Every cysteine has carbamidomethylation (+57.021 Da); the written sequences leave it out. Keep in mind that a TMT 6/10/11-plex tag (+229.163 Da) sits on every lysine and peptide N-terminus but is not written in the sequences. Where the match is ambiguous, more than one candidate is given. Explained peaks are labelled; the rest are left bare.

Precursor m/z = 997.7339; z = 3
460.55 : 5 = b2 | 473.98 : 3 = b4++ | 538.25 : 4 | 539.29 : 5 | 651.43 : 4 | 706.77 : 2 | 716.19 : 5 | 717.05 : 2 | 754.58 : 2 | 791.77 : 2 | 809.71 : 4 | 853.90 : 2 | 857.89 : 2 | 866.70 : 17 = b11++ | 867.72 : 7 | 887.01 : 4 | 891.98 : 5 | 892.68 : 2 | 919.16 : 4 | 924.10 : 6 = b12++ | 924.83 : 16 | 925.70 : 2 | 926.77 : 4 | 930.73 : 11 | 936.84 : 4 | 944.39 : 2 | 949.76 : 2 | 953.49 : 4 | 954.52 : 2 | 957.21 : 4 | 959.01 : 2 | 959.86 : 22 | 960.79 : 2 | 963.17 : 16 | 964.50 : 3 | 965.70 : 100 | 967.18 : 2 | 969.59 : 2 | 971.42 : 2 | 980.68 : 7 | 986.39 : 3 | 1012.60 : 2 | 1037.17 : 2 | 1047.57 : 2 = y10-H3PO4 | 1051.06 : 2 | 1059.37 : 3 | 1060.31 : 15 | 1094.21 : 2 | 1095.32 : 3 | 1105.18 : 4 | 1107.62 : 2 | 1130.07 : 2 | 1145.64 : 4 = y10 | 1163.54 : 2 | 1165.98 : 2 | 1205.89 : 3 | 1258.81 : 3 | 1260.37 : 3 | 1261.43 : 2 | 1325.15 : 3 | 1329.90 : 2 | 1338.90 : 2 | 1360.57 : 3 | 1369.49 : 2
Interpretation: DDEKEPEEGEDDRDSANGEDDS[Phospho], probability 75%; or DDEKEPEEGEDDRDS[Phospho]ANGEDDS, probability 15%
Source protein: Heterogeneous nuclear ribonucleoproteins C1/C2 (Hnrnpc, Q9Z204); Precursor neutral mass: 2990.180 Da

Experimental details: Taxon: Mus musculus. Striatum lysed in RIPA, acetone precipitated, reduced/alkylated, trypsin digested, TMT labelled and pooled; phosphopeptides enriched with Fe-NTA; nanoLC on PepMap C18 (240 min gradient), Orbitrap Fusion SPS-MS3. Recorded for this sample: material: striatum; treatment: L-DOPA; extract: phosphopeptide enrichment (Fe-NTA). Protease used: trypsin. Recorded with CID fragmentation (instrument: Orbitrap Fusion). Fragment masses are of low resolution, good to about 0.5 m/z.